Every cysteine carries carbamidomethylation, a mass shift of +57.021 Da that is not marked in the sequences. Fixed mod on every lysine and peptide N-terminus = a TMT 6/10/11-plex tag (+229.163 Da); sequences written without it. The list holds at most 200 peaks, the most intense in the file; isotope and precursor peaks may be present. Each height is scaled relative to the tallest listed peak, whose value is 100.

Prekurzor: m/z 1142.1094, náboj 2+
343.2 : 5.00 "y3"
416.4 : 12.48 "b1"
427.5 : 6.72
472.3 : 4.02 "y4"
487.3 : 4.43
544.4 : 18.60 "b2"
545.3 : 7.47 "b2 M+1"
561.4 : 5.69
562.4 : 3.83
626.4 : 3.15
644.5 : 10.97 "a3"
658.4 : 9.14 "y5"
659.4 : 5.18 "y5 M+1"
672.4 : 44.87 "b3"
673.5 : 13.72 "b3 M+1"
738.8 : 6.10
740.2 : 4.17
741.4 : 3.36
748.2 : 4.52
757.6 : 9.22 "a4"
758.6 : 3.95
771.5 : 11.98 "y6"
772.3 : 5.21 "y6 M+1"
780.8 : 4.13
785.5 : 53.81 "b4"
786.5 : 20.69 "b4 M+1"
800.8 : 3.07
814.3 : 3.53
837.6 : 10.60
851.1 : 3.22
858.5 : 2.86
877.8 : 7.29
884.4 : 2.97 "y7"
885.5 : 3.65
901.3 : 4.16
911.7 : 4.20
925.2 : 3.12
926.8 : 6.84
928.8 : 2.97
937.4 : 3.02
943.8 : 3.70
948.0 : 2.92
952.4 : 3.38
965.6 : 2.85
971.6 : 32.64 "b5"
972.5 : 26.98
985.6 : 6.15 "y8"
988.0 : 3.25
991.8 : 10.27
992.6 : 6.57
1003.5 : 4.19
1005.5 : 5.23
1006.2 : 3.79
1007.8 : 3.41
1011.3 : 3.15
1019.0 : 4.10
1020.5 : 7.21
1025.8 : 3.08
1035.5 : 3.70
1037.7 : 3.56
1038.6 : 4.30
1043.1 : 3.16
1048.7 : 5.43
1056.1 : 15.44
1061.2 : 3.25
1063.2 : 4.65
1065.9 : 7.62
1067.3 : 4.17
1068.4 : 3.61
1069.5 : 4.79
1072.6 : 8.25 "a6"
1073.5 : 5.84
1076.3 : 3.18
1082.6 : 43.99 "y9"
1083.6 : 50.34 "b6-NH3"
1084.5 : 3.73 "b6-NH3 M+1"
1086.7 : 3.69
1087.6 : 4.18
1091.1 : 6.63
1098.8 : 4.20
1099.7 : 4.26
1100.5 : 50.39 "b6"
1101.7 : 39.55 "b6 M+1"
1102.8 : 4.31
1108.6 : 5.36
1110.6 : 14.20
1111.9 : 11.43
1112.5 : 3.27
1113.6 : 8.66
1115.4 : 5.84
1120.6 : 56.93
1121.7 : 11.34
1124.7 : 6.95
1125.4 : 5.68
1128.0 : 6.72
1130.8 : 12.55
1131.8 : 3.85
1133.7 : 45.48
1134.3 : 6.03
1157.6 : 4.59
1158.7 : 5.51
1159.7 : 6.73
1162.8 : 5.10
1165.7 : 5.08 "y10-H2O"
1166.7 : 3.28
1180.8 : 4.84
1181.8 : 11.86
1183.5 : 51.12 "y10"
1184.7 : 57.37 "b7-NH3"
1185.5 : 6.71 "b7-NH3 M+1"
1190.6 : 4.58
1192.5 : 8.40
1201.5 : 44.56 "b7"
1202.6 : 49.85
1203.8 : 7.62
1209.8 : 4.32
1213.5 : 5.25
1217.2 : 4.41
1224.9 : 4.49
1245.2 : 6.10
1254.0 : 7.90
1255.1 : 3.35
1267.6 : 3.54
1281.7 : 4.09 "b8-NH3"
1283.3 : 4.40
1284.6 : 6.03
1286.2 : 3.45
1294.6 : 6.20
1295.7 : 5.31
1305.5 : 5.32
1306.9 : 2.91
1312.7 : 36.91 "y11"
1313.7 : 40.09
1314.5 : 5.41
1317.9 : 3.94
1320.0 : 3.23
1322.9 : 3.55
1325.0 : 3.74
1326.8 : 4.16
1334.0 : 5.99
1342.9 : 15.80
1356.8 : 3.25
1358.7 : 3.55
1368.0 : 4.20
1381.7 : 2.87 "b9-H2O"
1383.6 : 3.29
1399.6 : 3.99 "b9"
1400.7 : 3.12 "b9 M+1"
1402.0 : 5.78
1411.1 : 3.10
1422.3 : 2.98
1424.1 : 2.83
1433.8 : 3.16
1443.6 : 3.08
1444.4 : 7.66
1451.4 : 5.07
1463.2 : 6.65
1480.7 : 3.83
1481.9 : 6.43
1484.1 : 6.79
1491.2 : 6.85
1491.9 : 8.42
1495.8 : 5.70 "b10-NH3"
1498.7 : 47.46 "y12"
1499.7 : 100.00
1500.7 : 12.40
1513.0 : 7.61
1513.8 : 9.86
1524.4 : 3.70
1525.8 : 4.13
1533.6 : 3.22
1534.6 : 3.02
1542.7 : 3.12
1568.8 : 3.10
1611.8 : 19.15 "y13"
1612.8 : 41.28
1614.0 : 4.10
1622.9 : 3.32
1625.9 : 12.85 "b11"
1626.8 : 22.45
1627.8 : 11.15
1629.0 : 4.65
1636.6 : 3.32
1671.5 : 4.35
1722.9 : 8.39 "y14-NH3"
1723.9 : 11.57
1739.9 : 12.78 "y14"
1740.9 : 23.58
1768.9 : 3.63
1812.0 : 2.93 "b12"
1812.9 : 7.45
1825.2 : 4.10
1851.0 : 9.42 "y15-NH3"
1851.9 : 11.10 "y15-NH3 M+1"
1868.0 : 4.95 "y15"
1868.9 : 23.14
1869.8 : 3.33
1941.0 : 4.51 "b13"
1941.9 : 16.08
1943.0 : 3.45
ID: WQQLWETPTLLWEAPR
Estimated confidence: confident
Error: -0.4 ppm; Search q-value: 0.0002; From protein: Lipase maturation factor 2 (LMF2, Q9BU23); Location: 54-69; Neutral mass: 2282.204 Da

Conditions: The analysed material came from Homo sapiens. Digestion was done with trypsin. The instrument in this experiment was Orbitrap Fusion Lumos; ions were fragmented by CID. Expect fragment mass errors of up to 0.5 m/z.